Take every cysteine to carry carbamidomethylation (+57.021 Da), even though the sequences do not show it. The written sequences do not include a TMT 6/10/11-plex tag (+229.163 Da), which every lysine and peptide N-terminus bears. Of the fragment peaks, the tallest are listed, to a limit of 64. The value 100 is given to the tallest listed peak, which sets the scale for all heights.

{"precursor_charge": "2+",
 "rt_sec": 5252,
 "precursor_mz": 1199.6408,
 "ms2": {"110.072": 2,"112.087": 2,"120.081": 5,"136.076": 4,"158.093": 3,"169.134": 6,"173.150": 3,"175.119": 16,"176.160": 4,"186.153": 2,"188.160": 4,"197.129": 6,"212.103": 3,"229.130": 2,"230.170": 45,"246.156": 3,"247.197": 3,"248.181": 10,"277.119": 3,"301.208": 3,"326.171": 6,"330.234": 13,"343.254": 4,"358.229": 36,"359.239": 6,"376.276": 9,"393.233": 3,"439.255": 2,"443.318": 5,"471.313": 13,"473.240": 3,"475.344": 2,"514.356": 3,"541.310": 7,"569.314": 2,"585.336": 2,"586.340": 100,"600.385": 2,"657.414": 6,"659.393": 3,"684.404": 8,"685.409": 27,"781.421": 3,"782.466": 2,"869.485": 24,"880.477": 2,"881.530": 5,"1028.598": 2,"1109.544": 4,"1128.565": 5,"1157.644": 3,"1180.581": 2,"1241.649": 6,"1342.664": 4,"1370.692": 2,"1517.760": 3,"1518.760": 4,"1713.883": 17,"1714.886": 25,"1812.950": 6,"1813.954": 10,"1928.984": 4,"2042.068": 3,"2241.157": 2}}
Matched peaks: y1 at 175.119 | y2 at 246.156 | y3 at 359.239 | y6 at 684.404 | y8 at 869.485 | y11 at 1128.565 | y12 at 1241.649 | y13 at 1370.692 | y14 at 1517.760 | y16 at 1713.883 | y17 at 1812.950 | b1 at 358.229 | b2 at 471.313 | b3 at 586.340 | b4 at 685.409 | b5 at 782.466 | b6 at 881.530 | b7 at 1028.598 | b8 at 1157.644 | b14 at 1714.886 | y1-NH3 at 158.093 | y2-NH3 at 229.130 | y7-NH3 at 781.421 | b3-NH3 at 569.314 | a1 at 330.234 | a2 at 443.318 | a4 at 657.414 | internal-VP-CO at 169.134 | internal-VP at 197.129 | internal-NP at 212.103 | internal-FE at 277.119 | internal-PVE at 326.171 | internal-PVEI at 439.255 | internal-PVFE at 473.240 | immonium R-NH3 at 112.087 | immonium F at 120.081 | whole tag at 230.170 | y14 iso1 at 1518.760 | y17 iso1 at 1813.954
Putative IDs:
1. QIDVPVFELGSDANPVEIAR (fairly confident, 95%)
Elemental formula: C104[13C]4H173N26[15N]O34 | Monoisotopic mass: 2397.2743 Da | Mass error: -3.0 ppm | Cleavages seen: 14 of 19 | Neutral mass: 2397.267 Da | Order taken from the database: G10-D12, A13-N14, P15-E17

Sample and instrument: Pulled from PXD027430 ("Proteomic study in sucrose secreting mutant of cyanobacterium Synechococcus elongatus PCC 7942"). Organism of origin: Synechococcus elongatus PCC 7942 = FACHB-805. Proteomic analysis of a Synechococcus elongatus PCC 7942 strain engineered for inducible sucrose secretion, to see how sucrose export changes the proteome. Samples were TMT-labelled and pooled, so the single run holds several conditions mixed together. Recorded for this sample: strain: PCC 7942. Peptides were generated by digestion with trypsin. Instrument used: Q Exactive HF.